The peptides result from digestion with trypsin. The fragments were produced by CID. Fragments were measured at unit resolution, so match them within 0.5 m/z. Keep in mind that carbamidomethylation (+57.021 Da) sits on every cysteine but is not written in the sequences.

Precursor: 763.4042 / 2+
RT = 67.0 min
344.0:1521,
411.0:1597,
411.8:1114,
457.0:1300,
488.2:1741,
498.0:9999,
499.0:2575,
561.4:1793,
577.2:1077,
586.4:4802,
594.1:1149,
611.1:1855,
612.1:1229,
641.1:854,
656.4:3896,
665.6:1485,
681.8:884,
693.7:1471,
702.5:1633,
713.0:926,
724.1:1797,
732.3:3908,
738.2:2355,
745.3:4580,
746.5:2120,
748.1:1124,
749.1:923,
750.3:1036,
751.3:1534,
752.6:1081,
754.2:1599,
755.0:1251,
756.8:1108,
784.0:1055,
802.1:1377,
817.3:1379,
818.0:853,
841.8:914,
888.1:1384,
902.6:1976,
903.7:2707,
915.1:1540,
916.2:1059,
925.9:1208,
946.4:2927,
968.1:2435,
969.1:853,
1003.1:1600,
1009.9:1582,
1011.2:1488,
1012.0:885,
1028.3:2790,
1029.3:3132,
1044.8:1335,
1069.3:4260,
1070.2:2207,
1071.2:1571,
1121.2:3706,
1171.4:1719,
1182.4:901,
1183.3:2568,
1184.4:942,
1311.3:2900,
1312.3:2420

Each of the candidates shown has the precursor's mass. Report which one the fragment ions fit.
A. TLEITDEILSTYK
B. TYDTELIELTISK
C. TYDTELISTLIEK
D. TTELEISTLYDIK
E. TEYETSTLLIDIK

TLEITDEILSTYK, option A. For the b and y ions, the match counts are 15 for A, 3 for B, 2 for C, 2 for D and 5 for E.

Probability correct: 99%
Fragment ions: {"b3": 344.0, "y3": 411.0, "b4": 457.0, "y4": 498.0, "y4 13C": 499.0, "y5-NH3": 594.1, "y5": 611.1, "y11^2+": 656.4, "y6": 724.1, "precursor-H2O^2+": 754.2, "b7-H2O": 784.0, "b7": 802.1, "b8": 915.1, "b8 13C": 916.2, "y8": 968.1, "y8 13C": 969.1, "b9": 1028.3, "y9": 1069.3, "y9 13C": 1070.2, "y10": 1182.4, "y11": 1311.3, "y11 13C": 1312.3}